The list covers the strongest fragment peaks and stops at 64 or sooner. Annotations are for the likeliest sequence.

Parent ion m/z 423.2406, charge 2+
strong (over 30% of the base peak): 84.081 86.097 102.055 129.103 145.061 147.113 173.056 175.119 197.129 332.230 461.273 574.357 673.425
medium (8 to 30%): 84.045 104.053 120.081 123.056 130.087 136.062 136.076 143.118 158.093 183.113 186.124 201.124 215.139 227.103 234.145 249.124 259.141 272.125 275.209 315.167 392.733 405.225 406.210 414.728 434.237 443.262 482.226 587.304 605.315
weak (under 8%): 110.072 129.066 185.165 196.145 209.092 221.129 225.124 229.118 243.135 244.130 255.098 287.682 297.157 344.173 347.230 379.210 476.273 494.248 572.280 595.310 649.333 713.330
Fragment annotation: 147.113 = y1 +K, 461.273 = y5, 574.357 = y6 +I, 287.682 = y6++, 673.425 = y7 +V, 173.056 = b2 +GN[Deamidated], 272.125 = b3 +V, 129.103 = y1-H2O, 130.087 = y1-NH3, 186.124 = y2-H2O, 443.262 = y5-H2O, 255.098 = b3-NH3, 145.061 = a2, 244.130 = a3, 414.728 = p-NH3++, 183.113 = int IS-H2O, 201.124 = int IS, 315.167 = int GISG, 84.081 = immonium K-NH3, 86.097 = immonium L/I
Top hit: GN[Deamidated]VIGISGK - 0.99
Formula: C36H64N10O13
Calculated mass: 844.4654 Da
Bond coverage: 4 of 8
Measured neutral mass: 844.467 Da
Residues the ladder does not order: G1-N2, G5-G8

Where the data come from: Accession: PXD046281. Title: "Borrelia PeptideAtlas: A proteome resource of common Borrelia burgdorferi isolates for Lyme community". Taxonomy: Borreliella burgdorferi.